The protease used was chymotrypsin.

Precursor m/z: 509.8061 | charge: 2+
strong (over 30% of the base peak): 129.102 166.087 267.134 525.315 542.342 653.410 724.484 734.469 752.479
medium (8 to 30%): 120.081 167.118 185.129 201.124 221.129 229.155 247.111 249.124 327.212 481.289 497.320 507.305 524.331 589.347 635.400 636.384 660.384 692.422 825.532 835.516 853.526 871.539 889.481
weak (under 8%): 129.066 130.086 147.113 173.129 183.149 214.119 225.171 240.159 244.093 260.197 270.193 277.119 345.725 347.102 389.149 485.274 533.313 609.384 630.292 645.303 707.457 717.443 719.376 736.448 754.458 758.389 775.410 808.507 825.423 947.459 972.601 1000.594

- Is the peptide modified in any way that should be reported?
  The answer is no.

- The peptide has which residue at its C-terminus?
  That is phenylalanine (F).

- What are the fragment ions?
  166.087 [y1] | 267.134 [y2] | 270.193 [b2] | 327.212 [b3] | 525.315 [b5] | 653.410 [b6] | 752.479 [b7] | 853.526 [b8] | 249.124 [y2-H2O] | 507.305 [b5-H2O] | 635.400 [b6-H2O] | 636.384 [b6-NH3] | 734.469 [b7-H2O] | 835.516 [b8-H2O] | 497.320 [a5] | 724.484 [a7] | 825.532 [a8] | 173.129 [internal-VT-CO] | 201.124 [internal-VT] | 120.081 [immonium F]

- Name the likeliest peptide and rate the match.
  RLGPTKVTF
Estimated confidence: 99%

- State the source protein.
  NADH-ubiquinone oxidoreductase chain 1 (nduo-1, P24887), residues 36 to 44; number of other genes with the same peptide: 1.

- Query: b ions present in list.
  b2, b3, b5, b6, b7 and b8.

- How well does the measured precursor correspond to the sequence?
  The m/z should be 509.8058 in theory, so the error is +0.5 ppm.

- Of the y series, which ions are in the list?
  y1 and y2.